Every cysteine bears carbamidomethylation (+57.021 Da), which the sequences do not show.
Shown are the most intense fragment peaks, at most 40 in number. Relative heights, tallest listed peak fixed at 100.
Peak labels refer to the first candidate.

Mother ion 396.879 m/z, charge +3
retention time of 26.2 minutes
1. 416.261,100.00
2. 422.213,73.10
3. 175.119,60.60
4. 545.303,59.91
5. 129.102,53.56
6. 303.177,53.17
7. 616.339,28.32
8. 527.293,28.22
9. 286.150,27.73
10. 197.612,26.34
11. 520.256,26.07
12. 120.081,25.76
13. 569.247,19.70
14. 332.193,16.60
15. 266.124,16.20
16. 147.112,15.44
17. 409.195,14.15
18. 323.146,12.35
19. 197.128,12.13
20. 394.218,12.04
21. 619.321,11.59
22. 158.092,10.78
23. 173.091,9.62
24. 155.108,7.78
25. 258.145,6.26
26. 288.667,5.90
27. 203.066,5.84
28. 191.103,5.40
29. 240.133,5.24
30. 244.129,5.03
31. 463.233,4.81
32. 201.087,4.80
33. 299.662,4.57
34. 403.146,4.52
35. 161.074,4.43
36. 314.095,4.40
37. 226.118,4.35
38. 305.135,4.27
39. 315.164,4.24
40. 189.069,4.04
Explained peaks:
mz,ion
158.092,y1-NH3
175.119,y1
203.066,b2
258.145,b5^2
286.150,y2-NH3
303.177,y2
394.218,y6^2
416.261,y3
527.293,y4-H2O
545.303,y4
Candidate sequences:
1. DSKALEELQR [firm]
Formula: C49H85N15O19
Share of listed intensity explained: 46%
Backbone bonds with an ion: 7 of 9
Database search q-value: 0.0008
Taxon: Mus musculus

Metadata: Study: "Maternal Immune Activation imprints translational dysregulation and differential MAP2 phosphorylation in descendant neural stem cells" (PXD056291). organism=Mus musculus. The sample: material: neural stem cell line from fetal forebrain. Peptides were generated by digestion with trypsin. MS used: Q Exactive.